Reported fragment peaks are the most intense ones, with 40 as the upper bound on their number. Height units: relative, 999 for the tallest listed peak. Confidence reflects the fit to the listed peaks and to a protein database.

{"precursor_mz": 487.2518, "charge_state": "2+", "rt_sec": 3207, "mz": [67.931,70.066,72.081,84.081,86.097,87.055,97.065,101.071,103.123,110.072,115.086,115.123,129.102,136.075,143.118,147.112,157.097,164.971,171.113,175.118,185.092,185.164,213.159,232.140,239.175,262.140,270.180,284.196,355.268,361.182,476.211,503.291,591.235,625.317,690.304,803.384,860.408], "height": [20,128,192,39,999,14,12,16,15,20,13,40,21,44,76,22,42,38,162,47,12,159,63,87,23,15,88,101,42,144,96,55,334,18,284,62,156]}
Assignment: LGLVDDEGR, probability 0.99
Mods: none | Formula: C40H68N12O16 | Monoisotopic mass: 972.4876 Da | Bond coverage: 8 of 8 | From protein: Rubisco LSMT substrate-binding domain-containing protein (CHLRE_16g661350v5, A0A2K3CTJ0) | Protein positions: 463-471 | Species: Chlamydomonas reinhardtii | Order not shown by the fragments: none
Annotated peaks:
175.118: y1
232.140: y2
361.182: y3
476.211: y4
591.235: y5
690.304: y6
803.384: y7
860.408: y8
171.113: b2
284.196: b3
143.118: a2
185.164: internal LV-CO
213.159: internal LV
270.180: internal GLV
72.081: imm(V)
86.097: imm(L/I)

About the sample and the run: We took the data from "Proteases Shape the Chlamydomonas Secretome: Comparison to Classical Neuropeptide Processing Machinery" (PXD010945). Species of origin: Chlamydomonas reinhardtii. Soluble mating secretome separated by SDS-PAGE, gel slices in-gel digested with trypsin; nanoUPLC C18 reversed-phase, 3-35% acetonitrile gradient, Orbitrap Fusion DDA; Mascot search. The sample: material: soluble secretome of mating gametes; extract: SDS-PAGE gel slice, tryptic digest. Cleavage enzyme: trypsin. Spectrometer: Orbitrap Fusion.